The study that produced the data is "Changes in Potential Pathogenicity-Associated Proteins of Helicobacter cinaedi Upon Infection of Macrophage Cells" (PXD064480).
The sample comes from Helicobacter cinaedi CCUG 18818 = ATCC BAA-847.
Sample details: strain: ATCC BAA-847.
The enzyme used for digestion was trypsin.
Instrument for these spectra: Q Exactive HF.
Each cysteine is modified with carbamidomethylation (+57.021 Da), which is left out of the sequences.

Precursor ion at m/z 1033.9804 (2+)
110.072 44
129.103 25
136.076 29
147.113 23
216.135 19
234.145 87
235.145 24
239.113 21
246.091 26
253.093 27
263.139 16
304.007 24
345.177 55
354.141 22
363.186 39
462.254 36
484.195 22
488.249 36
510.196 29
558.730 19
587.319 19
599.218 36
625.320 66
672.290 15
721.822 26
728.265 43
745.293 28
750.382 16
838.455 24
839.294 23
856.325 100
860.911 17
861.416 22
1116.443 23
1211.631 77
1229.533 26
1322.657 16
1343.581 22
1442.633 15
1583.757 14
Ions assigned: [(147.113, "y1 +K"), (234.145, "y2 +S"), (363.186, "y3 +E"), (462.254, "y4 +V"), (625.320, "y5 +Y"), (1211.631, "y10"), (1583.757, "y13 +DEQ"), (860.911, "y14++ +H"), (246.091, "b2 +NM"), (484.195, "b4 +TH"), (599.218, "b5 +D"), (728.265, "b6 +E"), (856.325, "b7 +Q"), (1116.443, "b9 +PY"), (558.730, "b9++"), (1229.533, "b10 +L"), (1343.581, "b11 +N"), (672.290, "b11++"), (1442.633, "b12 +V"), (721.822, "b12++"), (129.103, "y1-H2O"), (216.135, "y2-H2O"), (345.177, "y3-H2O"), (1322.657, "y11-NH3"), (839.294, "b7-NH3"), (235.145, "int VY-CO"), (239.113, "int TH"), (253.093, "int HD"), (263.139, "int VY"), (354.141, "int THD"), (488.249, "int PYLN"), (510.196, "int HDEQ"), (587.319, "int PYLNV"), (750.382, "int PYLNVY"), (110.072, "H immonium"), (136.076, "Y immonium"), (861.416, "y14++ isotope")]
Candidate sequences:
1. NMTHDEQPYLNVYVESK (0.99)
PTMs: none
Molecular formula: C90H135N23O31S
Calculated monoisotopic mass: 2065.9415 Da
Share of listed intensity explained: 94%
Bond coverage: 14 of 16
Measured neutral mass: 2065.946 Da